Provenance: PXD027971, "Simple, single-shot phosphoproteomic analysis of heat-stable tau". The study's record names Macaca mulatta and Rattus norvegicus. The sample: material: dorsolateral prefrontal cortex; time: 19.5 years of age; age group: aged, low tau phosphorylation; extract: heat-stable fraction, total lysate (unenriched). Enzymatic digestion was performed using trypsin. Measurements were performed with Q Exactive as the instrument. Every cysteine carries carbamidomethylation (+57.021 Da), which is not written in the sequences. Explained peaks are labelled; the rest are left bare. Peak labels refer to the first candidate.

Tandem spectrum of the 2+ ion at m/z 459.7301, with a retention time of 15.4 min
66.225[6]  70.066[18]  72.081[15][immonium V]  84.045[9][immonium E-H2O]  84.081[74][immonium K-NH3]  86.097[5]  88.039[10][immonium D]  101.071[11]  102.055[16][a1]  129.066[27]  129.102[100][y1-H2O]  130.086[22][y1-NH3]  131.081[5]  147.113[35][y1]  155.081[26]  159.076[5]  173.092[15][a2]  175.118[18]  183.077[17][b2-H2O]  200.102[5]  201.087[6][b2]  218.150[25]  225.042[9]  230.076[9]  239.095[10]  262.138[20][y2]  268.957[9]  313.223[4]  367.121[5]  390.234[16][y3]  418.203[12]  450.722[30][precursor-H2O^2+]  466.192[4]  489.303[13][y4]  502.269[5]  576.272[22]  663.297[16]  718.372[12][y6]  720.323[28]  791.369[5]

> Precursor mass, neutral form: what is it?
Mass (neutral) 917.446 Da, computed as (m/z − 1.00728) × 2.

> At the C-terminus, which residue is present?
K (lysine).

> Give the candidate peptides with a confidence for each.
EADNVKDK
Estimated probability: 99%
Lower-ranked matches: none close

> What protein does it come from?
MIR-interacting saposin-like protein (EGK_03799, A0A8J8XE45, Macaca mulatta), residues 155 to 162; the same sequence is also encoded elsewhere (other genes: 2).

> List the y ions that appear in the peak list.
y1, y2, y3, y4 and y6.